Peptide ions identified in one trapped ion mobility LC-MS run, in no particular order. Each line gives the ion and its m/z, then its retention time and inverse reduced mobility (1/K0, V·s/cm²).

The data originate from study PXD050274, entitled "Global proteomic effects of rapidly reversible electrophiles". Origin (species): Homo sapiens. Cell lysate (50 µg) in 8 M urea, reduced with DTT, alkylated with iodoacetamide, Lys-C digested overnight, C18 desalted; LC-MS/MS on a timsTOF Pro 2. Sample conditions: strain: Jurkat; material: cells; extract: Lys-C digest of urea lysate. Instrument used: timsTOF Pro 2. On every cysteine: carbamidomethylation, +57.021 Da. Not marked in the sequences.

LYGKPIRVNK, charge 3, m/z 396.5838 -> 1/K0 0.788, RT 16.9 min
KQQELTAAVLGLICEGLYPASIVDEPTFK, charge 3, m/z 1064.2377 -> 1/K0 1.101, RT 53.1 min
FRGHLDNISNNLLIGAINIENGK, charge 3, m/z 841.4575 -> 1/K0 1.060, RT 38.8 min
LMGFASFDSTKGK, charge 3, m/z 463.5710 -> 1/K0 0.790, RT 30.8 min
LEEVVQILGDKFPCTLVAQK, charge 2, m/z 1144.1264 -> 1/K0 1.259, RT 42.4 min
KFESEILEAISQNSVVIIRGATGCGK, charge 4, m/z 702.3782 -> 1/K0 0.940, RT 46.2 min
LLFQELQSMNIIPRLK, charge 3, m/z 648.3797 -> 1/K0 0.941, RT 47.1 min
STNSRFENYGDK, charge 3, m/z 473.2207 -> 1/K0 0.738, RT 17.3 min
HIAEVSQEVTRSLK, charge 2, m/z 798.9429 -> 1/K0 1.110, RT 23.7 min
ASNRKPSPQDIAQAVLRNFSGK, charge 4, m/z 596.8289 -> 1/K0 0.861, RT 39.2 min
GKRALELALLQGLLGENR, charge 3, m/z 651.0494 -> 1/K0 0.865, RT 49.4 min
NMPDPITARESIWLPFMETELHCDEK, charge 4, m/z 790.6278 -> 1/K0 1.007, RT 45.4 min
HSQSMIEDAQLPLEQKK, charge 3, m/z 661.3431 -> 1/K0 0.931, RT 27.5 min
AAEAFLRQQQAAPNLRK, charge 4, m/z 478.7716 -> 1/K0 0.807, RT 23.4 min
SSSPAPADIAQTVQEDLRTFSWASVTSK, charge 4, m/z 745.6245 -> 1/K0 0.974, RT 50.0 min
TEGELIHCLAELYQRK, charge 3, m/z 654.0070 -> 1/K0 0.909, RT 37.9 min
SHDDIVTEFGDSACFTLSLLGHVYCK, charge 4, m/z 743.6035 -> 1/K0 0.980, RT 51.3 min
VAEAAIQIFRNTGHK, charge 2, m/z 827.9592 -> 1/K0 1.110, RT 28.1 min
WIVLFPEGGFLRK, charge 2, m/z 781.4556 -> 1/K0 1.080, RT 44.5 min
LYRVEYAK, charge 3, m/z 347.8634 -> 1/K0 0.709, RT 20.5 min
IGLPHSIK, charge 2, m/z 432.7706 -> 1/K0 0.816, RT 23.4 min
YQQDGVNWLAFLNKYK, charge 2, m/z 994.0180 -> 1/K0 1.184, RT 44.0 min
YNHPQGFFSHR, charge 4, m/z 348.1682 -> 1/K0 0.703, RT 20.9 min
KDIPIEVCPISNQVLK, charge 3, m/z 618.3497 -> 1/K0 0.821, RT 33.9 min
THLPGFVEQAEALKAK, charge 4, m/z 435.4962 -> 1/K0 0.778, RT 30.2 min
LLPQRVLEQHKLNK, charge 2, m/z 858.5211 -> 1/K0 1.108, RT 22.5 min
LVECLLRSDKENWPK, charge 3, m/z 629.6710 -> 1/K0 0.910, RT 29.3 min
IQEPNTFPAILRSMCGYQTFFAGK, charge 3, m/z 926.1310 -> 1/K0 1.018, RT 47.1 min
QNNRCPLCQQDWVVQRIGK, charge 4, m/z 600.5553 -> 1/K0 0.868, RT 29.4 min
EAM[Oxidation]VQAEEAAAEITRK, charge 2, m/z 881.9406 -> 1/K0 1.144, RT 26.2 min
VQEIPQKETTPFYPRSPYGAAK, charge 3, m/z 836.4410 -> 1/K0 1.035, RT 27.1 min
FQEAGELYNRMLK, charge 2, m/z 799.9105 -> 1/K0 1.078, RT 30.5 min
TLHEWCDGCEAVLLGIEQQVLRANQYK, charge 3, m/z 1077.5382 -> 1/K0 1.224, RT 46.4 min
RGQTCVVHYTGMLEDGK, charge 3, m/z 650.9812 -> 1/K0 0.912, RT 24.7 min
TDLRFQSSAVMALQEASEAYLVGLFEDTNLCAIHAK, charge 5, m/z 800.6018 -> 1/K0 0.997, RT 56.6 min
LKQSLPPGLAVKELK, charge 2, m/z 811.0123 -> 1/K0 1.086, RT 26.8 min
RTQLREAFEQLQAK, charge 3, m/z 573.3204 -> 1/K0 0.871, RT 25.7 min
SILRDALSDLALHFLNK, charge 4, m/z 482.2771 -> 1/K0 0.754, RT 49.1 min
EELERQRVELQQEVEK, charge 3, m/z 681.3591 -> 1/K0 0.923, RT 23.9 min
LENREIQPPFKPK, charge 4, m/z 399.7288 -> 1/K0 0.743, RT 23.5 min
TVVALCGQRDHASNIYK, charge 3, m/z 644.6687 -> 1/K0 0.887, RT 22.2 min
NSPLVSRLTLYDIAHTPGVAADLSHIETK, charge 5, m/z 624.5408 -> 1/K0 0.925, RT 40.2 min
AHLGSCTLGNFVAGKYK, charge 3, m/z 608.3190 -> 1/K0 0.903, RT 28.1 min
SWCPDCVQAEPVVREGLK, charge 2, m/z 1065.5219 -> 1/K0 1.172, RT 30.7 min
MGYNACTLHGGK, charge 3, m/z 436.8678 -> 1/K0 0.763, RT 19.2 min
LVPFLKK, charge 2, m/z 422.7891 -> 1/K0 0.780, RT 26.8 min
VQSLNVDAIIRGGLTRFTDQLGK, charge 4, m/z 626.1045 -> 1/K0 0.866, RT 46.3 min
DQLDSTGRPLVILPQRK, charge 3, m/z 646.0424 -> 1/K0 0.921, RT 29.0 min
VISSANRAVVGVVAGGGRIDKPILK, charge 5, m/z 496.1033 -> 1/K0 0.854, RT 28.9 min
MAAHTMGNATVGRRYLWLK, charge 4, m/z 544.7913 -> 1/K0 0.835, RT 27.1 min
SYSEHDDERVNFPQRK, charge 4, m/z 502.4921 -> 1/K0 0.814, RT 18.8 min
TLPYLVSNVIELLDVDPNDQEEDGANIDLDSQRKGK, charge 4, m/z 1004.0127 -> 1/K0 1.055, RT 52.0 min
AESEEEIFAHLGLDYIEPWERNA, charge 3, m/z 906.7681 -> 1/K0 0.997, RT 48.0 min
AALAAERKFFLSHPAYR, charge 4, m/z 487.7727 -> 1/K0 0.778, RT 19.0 min
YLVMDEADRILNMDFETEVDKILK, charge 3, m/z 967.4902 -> 1/K0 1.139, RT 51.5 min
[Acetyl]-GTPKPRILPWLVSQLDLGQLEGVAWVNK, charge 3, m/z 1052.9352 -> 1/K0 1.101, RT 52.9 min
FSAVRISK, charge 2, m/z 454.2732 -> 1/K0 0.827, RT 20.6 min
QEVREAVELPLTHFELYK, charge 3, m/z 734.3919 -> 1/K0 0.984, RT 37.6 min
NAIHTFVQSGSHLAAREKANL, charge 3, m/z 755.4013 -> 1/K0 1.014, RT 28.7 min
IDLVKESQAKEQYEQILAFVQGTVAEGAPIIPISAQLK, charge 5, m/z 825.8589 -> 1/K0 1.049, RT 53.7 min
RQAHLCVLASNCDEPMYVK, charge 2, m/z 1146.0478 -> 1/K0 1.214, RT 27.0 min
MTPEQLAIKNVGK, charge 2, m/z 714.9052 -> 1/K0 1.024, RT 27.3 min
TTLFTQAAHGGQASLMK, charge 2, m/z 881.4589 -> 1/K0 1.224, RT 28.8 min
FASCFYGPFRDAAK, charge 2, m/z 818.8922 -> 1/K0 1.061, RT 32.0 min
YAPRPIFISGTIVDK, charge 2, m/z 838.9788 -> 1/K0 1.081, RT 33.6 min
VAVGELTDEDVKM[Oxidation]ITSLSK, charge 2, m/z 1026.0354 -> 1/K0 1.258, RT 35.7 min
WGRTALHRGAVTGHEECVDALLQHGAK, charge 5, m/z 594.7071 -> 1/K0 0.908, RT 25.2 min